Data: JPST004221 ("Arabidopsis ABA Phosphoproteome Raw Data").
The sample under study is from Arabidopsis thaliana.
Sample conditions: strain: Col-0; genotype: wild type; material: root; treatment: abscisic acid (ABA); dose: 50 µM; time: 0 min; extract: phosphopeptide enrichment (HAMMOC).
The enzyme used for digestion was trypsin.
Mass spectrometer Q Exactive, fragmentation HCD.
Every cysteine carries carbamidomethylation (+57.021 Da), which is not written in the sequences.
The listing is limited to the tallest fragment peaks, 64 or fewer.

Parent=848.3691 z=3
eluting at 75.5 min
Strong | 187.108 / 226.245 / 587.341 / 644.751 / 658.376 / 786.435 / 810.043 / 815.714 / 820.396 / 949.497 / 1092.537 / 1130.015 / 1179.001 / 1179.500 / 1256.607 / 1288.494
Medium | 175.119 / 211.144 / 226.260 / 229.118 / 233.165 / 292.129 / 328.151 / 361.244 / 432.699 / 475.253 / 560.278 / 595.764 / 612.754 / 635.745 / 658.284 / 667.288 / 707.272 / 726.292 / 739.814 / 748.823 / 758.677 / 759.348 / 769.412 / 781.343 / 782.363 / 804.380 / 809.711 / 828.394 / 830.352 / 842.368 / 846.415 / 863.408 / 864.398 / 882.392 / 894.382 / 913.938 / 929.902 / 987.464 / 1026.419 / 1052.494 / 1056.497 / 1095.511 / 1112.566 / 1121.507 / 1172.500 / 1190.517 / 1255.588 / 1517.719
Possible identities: {"SVS[+79.9663]SEFTAHSSSGSYYQAPETLK": 0.70, "SVSS[+79.9663]EFTAHSSSGSYYQAPETLK": 0.30}
The doubt is over which residue is modified.
Assignments (top candidate): 187.108 b_2; 292.129 int. YQ; 328.151 int. PET; 361.244 y_3; 475.253 y_8²⁺; 587.341 y_5; 658.376 y_6; 667.288 b_14-H3PO4²⁺; 707.272 b_14-H2O²⁺; 748.823 b_15-H3PO4²⁺; 769.412 y_7-NH3; 786.435 y_7; 815.714 precursor-H3PO4³⁺; 830.352 b_16-H3PO4²⁺; 842.368 precursor-H2O³⁺; 863.408 y_16²⁺; 894.382 b_17-H3PO4²⁺; 913.938 y_17²⁺; 929.902 b_18-H3PO4²⁺; 949.497 y_8; 987.464 y_18²⁺; 1095.511 y_20²⁺; 1112.566 y_9; 1130.015 y_21-H3PO4²⁺; 1179.001 y_21²⁺; 1179.500 y_21²⁺ isotope; 1256.607 y_11; 1517.719 y_14